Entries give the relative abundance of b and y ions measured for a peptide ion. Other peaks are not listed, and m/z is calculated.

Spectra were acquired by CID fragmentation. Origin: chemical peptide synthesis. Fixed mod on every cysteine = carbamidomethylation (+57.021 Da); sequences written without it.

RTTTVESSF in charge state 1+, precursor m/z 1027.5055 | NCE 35
(688.362, 100)[b6+] (862.427, 28)[b8+] (775.394, 13)[b7+] (559.320, 10)[b5+] (460.251, 6)[b4+] (359.204, 2)[b3+]
(469.193, 2)[y4+] (669.309, 1)[y6+]

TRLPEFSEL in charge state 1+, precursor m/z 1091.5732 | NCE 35
(960.479, 100)[b8+] (597.336, 71)[b5+] (721.340, 52)[y6+] (834.424, 28)[y7+] (831.436, 16)[b7+] (371.240, 12)[b3+]
(744.404, 11)[b6+] (990.525, 8)[y8+] (495.245, 4)[y4+]

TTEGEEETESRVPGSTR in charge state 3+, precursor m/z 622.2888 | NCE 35
(831.882, 100)[y15++] (767.361, 51)[y14++] (609.807, 25)[y11++] (517.273, 24)[y5+] (674.797, 23)[b12++] (518.209, 6)[b5+]
(545.286, 6)[y10++] (430.241, 5)[y8++] (738.850, 5)[y13++] (772.442, 5)[y7+] (882.406, 5)[y16++] (203.103, 3)[b2+]
(616.341, 3)[y6+] (259.140, 2)[y5++] (494.762, 2)[y9++] (723.323, 2)[b13++] (859.474, 2)[y8+] (386.725, 1)[y7++]
(647.252, 1)[b6+] (776.294, 1)[b7+] (845.874, 1)[b16++]

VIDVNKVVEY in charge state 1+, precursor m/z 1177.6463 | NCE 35
(768.461, 100)[b7+] (996.572, 88)[b9+] (867.530, 75)[b8+] (669.393, 31)[b6+] (751.398, 23)[y6+] (850.467, 19)[y7+]
(541.298, 10)[b5+] (637.356, 10)[y5+] (965.494, 8)[y8+] (427.255, 5)[b4+]